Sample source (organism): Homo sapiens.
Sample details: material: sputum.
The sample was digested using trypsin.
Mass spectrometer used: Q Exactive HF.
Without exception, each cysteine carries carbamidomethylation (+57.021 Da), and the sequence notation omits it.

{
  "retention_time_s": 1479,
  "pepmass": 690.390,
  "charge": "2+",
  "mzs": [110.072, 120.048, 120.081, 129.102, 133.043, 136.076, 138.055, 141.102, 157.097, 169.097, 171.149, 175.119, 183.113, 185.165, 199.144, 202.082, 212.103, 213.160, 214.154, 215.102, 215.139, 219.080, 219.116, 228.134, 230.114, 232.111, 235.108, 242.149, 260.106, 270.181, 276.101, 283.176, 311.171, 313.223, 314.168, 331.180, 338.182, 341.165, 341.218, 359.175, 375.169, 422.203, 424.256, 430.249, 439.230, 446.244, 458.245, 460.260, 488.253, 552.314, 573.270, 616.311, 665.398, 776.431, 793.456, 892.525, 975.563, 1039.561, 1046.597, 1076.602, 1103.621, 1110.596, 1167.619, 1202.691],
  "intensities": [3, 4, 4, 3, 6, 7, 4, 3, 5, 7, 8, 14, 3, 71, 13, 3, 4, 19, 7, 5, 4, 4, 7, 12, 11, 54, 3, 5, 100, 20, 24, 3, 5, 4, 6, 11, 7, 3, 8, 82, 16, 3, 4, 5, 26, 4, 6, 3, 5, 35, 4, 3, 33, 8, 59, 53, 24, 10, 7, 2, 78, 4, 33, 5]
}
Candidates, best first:
1. IVGAM(+15.99)VQIITYR: confident
PTMs: oxidation on M5 | Chemical formula: C62H106N16O17S | Calculated monoisotopic mass: 1378.7643 Da | Protein: Myeloperoxidase (MPO, P05164) | Neutral mass: 1378.765 Da
Identified fragments:
1103.621 y10-64
185.165 a2
793.456 y6
892.525 y7
552.314 y4
1167.619 y10
665.398 y5
439.230 y3
276.101 GAM(+15.99) internal
975.563 y8-64
270.181 b3
213.160 b2
375.169 M(+15.99)VQ internal
175.119 y1
228.134 VQ internal
1039.561 y8
341.218 b4
776.431 y6-17
214.154 QI-28 internal
338.182 y2
136.076 imm. Y
1046.597 y9-64
488.253 b5
242.149 QI internal
157.097 VG internal
1202.691 y11-64
219.080 AM(+15.99) internal
215.139 IT internal
1110.596 y9
313.223 a4
424.256 b5-64
422.203 y3-17
460.260 a5
129.102 VG-28 internal